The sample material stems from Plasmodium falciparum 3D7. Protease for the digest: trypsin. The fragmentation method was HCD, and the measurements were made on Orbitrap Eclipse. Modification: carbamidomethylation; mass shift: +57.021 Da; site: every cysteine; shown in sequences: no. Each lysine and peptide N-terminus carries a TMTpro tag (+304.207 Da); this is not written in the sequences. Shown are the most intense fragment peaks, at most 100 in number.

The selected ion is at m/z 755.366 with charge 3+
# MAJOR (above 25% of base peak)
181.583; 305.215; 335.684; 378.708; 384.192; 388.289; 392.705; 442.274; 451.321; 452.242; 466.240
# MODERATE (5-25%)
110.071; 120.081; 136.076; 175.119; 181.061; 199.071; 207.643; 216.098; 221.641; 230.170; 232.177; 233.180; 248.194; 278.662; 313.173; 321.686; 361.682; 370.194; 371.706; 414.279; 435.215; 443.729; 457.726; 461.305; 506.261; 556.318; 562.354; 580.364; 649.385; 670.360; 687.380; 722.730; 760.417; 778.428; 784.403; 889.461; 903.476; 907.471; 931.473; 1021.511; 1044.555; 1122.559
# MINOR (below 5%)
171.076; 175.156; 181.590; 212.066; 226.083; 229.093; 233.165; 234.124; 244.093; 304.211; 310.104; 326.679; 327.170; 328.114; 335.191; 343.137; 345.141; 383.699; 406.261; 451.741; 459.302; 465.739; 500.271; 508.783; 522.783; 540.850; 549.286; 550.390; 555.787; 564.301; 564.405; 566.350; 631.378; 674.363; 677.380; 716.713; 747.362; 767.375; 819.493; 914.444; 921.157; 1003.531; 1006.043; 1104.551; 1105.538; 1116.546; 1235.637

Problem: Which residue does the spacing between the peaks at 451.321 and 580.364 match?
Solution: gap=129.043; residue=glutamate (E); residue mass=129.043

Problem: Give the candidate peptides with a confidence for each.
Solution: HNNNFITNEES[+79.9663]EK
Probability correct: 0.99

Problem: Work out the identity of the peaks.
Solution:
451.321  y1
580.364  y2
747.362  y3
442.274  b1
221.641  b1²⁺
556.318  b2
278.662  b2²⁺
670.360  b3
335.684  b3²⁺
784.403  b4
392.705  b4²⁺
931.473  b5
466.240  b5²⁺
1044.555  b6
522.783  b6²⁺
562.354  y2-H2O
649.385  y3-H3PO4
778.428  y4-H3PO4
907.471  y5-H3PO4
1021.511  y6-H3PO4
1122.559  y7-H3PO4
1235.637  y8-H3PO4
326.679  b3-H2O²⁺
327.170  b3-NH3²⁺
767.375  b4-NH3
383.699  b4-H2O²⁺
384.192  b4-NH3²⁺
914.444  b5-NH3
457.726  b5-NH3²⁺
564.301  b7-H2O²⁺
414.279  a1
903.476  a5
216.098  TN internal
226.083  NE-H2O internal
229.093  NN internal
244.093  NE internal
343.137  NNN internal
345.141  TNE internal
110.071  Imm-H
120.081  Imm-F
305.215  cleaved tag

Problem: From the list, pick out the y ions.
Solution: y1, y2 and y3.

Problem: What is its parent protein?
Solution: Uncharacterized protein (PF3D7_0419500, Q8I1P2), residues 82 to 94.